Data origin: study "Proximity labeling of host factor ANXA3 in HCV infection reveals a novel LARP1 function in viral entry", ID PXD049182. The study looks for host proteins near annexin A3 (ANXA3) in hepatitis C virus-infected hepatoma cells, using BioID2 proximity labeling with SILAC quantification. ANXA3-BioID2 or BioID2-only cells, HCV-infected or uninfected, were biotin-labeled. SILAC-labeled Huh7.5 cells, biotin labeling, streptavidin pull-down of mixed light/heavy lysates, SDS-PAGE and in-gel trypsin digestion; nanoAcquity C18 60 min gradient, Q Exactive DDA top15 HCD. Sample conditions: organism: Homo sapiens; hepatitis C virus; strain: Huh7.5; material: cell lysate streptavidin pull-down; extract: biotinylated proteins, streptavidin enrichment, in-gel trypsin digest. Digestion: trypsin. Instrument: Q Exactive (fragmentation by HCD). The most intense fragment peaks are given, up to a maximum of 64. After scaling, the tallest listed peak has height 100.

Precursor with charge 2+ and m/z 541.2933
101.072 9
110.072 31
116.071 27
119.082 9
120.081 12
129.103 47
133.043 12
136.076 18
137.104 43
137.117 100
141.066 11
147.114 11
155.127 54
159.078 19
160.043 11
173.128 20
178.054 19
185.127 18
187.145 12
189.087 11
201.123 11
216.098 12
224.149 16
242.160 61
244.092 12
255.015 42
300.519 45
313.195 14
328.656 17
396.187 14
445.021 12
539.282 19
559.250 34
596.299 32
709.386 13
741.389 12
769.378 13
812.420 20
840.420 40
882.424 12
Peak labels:
- y1 +K[+8.0142], 155.127
- y2 +S, 242.160
- y3 +A, 313.195
- b3 +NR[+10.0083]D, 396.187
- b4 +Y, 559.250
- b5^2 +P, 328.656
- b6 +L, 769.378
- b7 +A, 840.420
- y1-18, 137.117
- y2-18, 224.149
- a6, 741.389
- imm(Y), 136.076
Interpretation: NR[+10.0083]DYPLASK[+8.0142]
Confidence: 0.99
Modifications: a heavy SILAC label on R2 and a heavy SILAC label on K9
Backbone bonds with an ion: 6 of 8
Observed mass: 1080.572 Da
Order not shown by the fragments: N1-D3